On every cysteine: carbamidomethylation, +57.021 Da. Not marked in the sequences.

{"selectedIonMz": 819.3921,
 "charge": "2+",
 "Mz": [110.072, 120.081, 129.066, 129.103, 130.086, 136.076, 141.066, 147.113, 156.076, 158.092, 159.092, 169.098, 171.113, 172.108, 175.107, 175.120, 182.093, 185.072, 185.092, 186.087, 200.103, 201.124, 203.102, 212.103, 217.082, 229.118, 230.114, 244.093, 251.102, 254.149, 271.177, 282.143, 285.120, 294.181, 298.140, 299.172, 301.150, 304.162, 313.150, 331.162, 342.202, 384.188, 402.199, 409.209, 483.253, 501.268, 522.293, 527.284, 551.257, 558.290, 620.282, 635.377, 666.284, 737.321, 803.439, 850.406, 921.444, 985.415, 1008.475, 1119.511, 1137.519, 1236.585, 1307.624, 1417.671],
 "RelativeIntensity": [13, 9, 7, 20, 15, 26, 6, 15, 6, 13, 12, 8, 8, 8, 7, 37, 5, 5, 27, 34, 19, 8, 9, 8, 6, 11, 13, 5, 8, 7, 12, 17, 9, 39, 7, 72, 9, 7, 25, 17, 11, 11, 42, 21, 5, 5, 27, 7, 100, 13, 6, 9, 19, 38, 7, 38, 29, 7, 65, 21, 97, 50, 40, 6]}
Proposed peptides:
#1 TTQAVESALADGW(+3.99)ER - probable, 90%
Modified residues: oxidation to kynurenine on W13
Calculated monoisotopic mass: 1636.7693 Da
Precursor error: +0.2 ppm
Explained intensity: 70%
Precursor neutral mass: 1636.770 Da
Assignments:
- 158.092: y1-NH3
- 159.092: Imm-W
- 171.113: internal AV
- 172.108: internal QA-CO
- 175.107: a2
- 175.120: y1
- 185.092: b2-H2O
- 200.103: internal QA
- 201.124: internal VE-CO
- 203.102: b2
- 212.103: internal TQ-H2O
- 217.082: internal ES
- 229.118: internal VE
- 230.114: internal TQ
- 244.093: internal ADG
- 299.172: internal QAV
- 301.150: internal TQA
- 304.162: y2
- 313.150: b3-H2O
- 331.162: b3
- 384.188: b4-H2O
- 402.199: b4
- 483.253: b5-H2O
- 501.268: b5
- 551.257: y4
- 666.284: y5
- 737.321: y6
- 850.406: y7
- 921.444: y8
- 1008.475: y9
- 1119.511: y10-H2O
- 1137.519: y10
- 1236.585: y11
- 1307.624: y12
- 1417.671: y13-H2O

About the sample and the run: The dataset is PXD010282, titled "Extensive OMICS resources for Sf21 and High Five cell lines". The study covers Spodoptera frugiperda and Trichoplusia ni. Conditions of this sample: strain: Sf21; material: cells; extract: tryptic peptides, high pH reversed-phase prefractionated; method: MaxQuant Andromeda peak list, HCD FTMS. Cleavage enzyme: trypsin. These are deconvoluted peaks, so an ion of higher charge, the precursor included, can appear at its 1+ m/z.